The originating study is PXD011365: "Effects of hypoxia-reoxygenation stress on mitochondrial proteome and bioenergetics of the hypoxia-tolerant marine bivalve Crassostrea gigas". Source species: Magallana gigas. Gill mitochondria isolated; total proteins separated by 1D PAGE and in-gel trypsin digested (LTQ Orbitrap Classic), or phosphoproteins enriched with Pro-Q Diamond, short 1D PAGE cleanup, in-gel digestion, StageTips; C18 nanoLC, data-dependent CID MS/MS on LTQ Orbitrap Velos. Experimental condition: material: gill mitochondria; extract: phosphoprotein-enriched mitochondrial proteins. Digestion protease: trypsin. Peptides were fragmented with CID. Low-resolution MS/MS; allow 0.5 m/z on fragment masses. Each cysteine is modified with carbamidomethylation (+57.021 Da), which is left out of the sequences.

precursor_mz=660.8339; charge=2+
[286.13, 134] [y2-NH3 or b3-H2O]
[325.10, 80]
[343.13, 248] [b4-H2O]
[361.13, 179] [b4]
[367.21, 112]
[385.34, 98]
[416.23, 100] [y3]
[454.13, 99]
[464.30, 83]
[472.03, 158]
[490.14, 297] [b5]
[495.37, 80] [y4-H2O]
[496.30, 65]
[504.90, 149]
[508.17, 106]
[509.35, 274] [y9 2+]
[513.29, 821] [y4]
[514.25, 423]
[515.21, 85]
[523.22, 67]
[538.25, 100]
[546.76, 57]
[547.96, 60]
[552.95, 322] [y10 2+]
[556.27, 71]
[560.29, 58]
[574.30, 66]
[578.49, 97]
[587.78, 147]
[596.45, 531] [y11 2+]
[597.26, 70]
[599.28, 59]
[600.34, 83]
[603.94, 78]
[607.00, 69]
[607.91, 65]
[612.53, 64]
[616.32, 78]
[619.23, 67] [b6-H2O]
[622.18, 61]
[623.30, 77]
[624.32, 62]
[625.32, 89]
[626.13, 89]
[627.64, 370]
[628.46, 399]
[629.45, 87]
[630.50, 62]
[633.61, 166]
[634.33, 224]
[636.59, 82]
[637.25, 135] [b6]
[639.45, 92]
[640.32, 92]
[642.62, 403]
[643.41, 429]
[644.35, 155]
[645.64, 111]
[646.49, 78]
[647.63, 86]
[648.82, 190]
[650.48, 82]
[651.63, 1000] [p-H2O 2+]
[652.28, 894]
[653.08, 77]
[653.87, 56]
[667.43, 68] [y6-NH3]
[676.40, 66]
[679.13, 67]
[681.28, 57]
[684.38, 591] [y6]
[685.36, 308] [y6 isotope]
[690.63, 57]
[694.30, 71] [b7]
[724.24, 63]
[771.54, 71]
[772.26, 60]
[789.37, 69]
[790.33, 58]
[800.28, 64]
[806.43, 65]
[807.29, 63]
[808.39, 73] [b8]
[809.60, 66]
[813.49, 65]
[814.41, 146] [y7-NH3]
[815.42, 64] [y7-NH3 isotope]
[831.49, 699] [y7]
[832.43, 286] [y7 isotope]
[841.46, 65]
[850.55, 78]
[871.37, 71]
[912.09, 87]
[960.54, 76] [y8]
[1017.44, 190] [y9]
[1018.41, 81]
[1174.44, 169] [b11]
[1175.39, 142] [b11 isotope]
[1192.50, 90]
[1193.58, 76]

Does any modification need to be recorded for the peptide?
Reportable modification: yes; acetylation on the N-terminus.

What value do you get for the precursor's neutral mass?
By the relation M = (m/z − 1.00728) × 2, M is 1319.653 Da.

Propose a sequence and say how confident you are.
(ac)-SSSGEFGNPLRK (secure, 99%)